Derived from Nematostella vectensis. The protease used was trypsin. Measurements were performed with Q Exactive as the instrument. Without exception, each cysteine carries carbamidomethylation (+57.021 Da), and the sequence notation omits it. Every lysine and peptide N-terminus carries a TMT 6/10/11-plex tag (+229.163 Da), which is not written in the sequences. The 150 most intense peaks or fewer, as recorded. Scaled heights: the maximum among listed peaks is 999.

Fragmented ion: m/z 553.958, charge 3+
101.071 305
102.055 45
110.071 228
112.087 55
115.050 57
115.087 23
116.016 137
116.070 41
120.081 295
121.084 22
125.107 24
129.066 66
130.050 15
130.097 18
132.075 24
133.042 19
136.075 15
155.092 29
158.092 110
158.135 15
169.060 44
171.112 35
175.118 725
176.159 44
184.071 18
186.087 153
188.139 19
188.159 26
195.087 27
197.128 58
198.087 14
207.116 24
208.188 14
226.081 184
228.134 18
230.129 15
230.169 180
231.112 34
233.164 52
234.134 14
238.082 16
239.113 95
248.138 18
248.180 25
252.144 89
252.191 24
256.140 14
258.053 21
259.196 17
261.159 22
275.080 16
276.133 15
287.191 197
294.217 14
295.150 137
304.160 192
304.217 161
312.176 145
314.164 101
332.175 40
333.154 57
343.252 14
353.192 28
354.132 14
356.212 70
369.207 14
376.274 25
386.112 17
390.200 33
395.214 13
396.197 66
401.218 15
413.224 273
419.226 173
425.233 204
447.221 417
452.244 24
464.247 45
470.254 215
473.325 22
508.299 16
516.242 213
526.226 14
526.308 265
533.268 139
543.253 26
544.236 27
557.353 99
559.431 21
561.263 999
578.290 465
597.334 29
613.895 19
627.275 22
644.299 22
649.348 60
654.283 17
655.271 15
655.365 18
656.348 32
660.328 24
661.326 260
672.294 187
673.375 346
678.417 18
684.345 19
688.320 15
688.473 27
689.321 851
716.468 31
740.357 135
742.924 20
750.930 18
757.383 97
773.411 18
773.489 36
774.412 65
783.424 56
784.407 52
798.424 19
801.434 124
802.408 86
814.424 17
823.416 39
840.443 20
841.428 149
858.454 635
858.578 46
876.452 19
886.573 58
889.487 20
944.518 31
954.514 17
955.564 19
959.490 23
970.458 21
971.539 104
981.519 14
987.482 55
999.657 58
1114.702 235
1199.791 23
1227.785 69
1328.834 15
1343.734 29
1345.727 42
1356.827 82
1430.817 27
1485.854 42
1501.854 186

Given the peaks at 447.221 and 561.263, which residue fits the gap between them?
The observed gap, 114.042, agrees with the residue mass of asparagine (N), 114.043.

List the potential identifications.
GCNQLGQFLTHR, 99%

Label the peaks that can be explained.
b3 = 561.263, b4 = 689.321, y1 = 175.118, y7 = 858.454, b2 = 447.221, y5 = 673.375, immonium Q = 101.071, immonium F = 120.081, y3 = 413.224, y4 = 526.308, a4 = 661.326, immonium H = 110.071, b1 = 287.191, b4-NH3 = 672.294, whole tag = 230.169, a2 = 419.226, internal GQ = 186.087, y2 = 312.176, a3 = 533.268, y2-NH3 = 295.150, y6 = 801.434, y1-NH3 = 158.092, y8 = 971.539, internal TH = 239.113, b5 = 802.408, y3-NH3 = 396.197, a5 = 774.412, internal GQF = 333.154, y6-H2O = 783.424, immonium R-NH3 = 112.087, b7 = 987.482, internal FL-CO = 233.164, internal LG = 171.112, y5-NH3 = 656.348, b3-NH3 = 544.236, b3-H2O = 543.253, y3^2 = 207.116, a7 = 959.490, immonium F iso1 = 121.084, internal FL = 261.159, b7-NH3 = 970.458, y7-H2O = 840.443, immonium C(cam) = 133.042, y5-H2O = 655.365, internal QF-CO = 248.138, a1 = 259.196, y8-NH3 = 954.514, internal CN = 275.080, y4-H2O = 508.299, internal QF = 276.133, y6^2 = 401.218, y3-H2O = 395.214

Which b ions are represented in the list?
b1, b2, b3, b4, b5 and b7.